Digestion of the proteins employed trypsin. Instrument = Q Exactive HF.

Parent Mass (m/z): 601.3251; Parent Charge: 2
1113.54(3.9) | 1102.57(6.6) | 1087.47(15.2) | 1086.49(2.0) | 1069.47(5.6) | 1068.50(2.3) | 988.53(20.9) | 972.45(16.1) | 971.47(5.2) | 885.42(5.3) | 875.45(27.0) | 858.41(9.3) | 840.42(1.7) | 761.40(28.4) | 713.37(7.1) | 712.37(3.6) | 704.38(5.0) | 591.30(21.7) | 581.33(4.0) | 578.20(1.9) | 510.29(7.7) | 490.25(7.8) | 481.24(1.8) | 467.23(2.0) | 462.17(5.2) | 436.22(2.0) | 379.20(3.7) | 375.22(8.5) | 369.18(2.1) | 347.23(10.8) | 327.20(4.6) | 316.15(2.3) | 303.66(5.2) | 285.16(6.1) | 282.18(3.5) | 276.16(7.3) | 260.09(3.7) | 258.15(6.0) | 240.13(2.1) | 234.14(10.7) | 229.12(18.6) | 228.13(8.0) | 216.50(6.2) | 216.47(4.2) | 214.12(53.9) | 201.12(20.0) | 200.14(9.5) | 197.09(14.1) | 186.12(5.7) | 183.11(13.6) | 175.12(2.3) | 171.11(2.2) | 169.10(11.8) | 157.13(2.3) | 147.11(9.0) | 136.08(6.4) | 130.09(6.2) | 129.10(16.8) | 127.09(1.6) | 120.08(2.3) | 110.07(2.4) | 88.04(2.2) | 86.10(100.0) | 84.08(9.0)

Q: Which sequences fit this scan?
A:
- VNLNGITDVEK, very high, 99%

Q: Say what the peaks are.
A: 84.08 is imm. K-NH3 | 86.10 is imm. L/I | 88.04 is imm. D | 129.10 is y1-H2O | 130.09 is y1-NH3 | 147.11 is y1 | 171.11 is int. GI | 186.12 is a2 | 197.09 is b2-NH3 | 200.14 is int. NL-CO | 201.12 is int. VE-CO | 214.12 is b2 | 228.13 is int. NL | 229.12 is int. VE | 258.15 is y2-H2O | 276.16 is y2 | 285.16 is int. LNG | 316.15 is int. TDV | 327.20 is b3 | 375.22 is y3 | 481.24 is b5-NH3 | 490.25 is y4 | 591.30 is y5 | 704.38 is y6 | 761.40 is y7 | 875.45 is y8 | 988.53 is y9 | 1102.57 is y10